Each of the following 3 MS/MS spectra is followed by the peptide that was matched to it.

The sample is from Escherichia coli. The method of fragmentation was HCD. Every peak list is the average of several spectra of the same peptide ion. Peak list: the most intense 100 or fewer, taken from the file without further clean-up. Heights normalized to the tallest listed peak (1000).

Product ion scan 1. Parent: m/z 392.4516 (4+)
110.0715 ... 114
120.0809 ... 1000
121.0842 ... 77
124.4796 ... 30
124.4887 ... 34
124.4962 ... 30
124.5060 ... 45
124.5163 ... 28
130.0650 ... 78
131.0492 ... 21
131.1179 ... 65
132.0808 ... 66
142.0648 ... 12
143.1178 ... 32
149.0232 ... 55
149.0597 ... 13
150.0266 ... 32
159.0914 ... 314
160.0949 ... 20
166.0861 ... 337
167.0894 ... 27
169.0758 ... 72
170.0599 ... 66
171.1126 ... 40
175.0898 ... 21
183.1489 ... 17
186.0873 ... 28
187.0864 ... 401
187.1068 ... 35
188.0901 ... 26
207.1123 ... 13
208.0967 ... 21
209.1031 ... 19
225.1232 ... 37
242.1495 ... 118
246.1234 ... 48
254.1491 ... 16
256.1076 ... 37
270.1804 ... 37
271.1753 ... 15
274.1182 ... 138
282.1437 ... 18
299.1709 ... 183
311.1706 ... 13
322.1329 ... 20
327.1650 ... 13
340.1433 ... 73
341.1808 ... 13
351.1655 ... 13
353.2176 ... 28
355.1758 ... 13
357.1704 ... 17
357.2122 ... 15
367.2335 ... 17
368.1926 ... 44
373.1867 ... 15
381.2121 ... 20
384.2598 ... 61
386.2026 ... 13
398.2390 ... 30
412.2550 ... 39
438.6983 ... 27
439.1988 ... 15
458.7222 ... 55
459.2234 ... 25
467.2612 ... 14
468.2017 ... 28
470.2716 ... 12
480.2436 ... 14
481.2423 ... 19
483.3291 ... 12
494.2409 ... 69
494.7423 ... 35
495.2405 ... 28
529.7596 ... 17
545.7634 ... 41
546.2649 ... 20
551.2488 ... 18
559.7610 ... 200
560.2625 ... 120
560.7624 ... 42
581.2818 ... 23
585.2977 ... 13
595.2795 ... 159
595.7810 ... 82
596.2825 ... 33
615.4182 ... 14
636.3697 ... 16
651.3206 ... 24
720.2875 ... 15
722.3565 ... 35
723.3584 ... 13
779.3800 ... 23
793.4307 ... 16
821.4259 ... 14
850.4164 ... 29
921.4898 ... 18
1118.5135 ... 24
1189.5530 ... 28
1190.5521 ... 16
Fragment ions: y1 +F (166.0861) | b3 +MAH (340.1433) | b4 +Q (468.2017) | b6 +HD (720.2875) | b7^2+ +R (438.6983) | b9 +LE (1118.5135) | b9^2+ (559.7610) | b10 +A (1189.5530) | b10^2+ (595.2795) | b3-18 (322.1329) | b9-17^2+ (551.2488) | a2 (175.0898) | internal RLEA (470.2716) | imm H (110.0715) | imm F (120.0809) | imm F M+1 (121.0842) | y1 M+1 (167.0894) | b7^2+ M+1 (439.1988) | b9^2+ M+1 (560.2625) | b9^2+ M+2 (560.7624) | b10^2+ M+1 (595.7810) | b10^2+ M+2 (596.2825) | b10 M+1 (1190.5521)
Best hit: MAHQHDRLEAVIF (very high, 99%)

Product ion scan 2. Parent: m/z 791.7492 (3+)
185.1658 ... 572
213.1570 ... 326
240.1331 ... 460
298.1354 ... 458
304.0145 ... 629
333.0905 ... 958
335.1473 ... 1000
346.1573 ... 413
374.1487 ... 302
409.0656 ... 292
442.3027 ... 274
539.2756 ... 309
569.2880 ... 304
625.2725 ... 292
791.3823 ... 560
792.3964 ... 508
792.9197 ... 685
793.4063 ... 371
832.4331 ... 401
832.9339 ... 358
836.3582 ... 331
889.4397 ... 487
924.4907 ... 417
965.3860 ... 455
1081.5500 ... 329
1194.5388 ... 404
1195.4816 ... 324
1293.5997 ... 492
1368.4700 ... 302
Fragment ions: y2 +C[Carbamidomethyl]R (335.1473) | y7 (836.3582) | y8 +E (965.3860) | y10 +TK (1194.5388) | y11 +V (1293.5997) | y15^2+ (832.4331) | y17^2+ +AI (924.4907) | b2 +LV (213.1570) | a2 (185.1658) | internal PEA (298.1354) | internal IVTK (442.3027) | y15^2+ M+1 (832.9339)
Best hit: LVSPEAIGSLIVTKEGDTLDC[Carbamidomethyl]R (high, 90%)

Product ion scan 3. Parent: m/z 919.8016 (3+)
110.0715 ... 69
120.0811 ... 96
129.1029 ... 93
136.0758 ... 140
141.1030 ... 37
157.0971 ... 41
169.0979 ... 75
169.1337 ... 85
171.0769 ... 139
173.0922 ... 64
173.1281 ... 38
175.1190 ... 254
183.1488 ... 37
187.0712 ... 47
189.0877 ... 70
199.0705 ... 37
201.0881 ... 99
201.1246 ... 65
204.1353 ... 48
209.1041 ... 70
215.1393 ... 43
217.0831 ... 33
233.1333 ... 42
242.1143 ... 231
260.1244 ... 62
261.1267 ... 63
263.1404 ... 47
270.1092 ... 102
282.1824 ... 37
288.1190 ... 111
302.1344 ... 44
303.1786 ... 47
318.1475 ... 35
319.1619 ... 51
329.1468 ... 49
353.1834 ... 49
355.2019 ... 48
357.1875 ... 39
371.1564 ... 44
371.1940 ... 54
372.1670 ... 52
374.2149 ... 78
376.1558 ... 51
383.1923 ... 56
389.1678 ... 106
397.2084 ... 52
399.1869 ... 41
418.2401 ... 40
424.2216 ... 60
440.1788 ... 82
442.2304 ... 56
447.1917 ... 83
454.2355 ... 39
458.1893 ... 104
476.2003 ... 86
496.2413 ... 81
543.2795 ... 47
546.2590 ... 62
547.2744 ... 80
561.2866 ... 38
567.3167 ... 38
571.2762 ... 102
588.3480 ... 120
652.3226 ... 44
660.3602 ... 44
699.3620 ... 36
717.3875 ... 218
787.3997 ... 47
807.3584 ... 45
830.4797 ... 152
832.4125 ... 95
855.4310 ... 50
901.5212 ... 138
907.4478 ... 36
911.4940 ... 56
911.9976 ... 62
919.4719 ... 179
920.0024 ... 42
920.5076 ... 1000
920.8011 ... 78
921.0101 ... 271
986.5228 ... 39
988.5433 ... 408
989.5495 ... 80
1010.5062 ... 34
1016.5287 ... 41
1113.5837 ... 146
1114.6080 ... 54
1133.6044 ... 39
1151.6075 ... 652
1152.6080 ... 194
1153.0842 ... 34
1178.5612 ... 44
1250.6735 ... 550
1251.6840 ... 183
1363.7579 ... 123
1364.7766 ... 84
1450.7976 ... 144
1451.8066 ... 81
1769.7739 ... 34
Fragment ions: y2 +GK (204.1353) | y3 +D (319.1619) | y5 +LD (547.2744) | y6 +I (660.3602) | y7 +G (717.3875) | y8 +N[Deamidated] (832.4125) | y10 +AI (1016.5287) | y11 +P (1113.5837) | b2 +M[Oxidation]L (261.1267) | b3 +D (376.1558) | b4 +A (447.1917) | b5 +V (546.2590) | y1-18 (129.1029) | y3-17 (302.1344) | y7-18 (699.3620) | b4-64 (383.1923) | b9-64 (986.5228) | a2 (233.1333) | imm Y (136.0758)
Best hit: M[Oxidation]LDAVIDYLPSPVDVPAIN[Deamidated]GILDDGK (very high, 99%)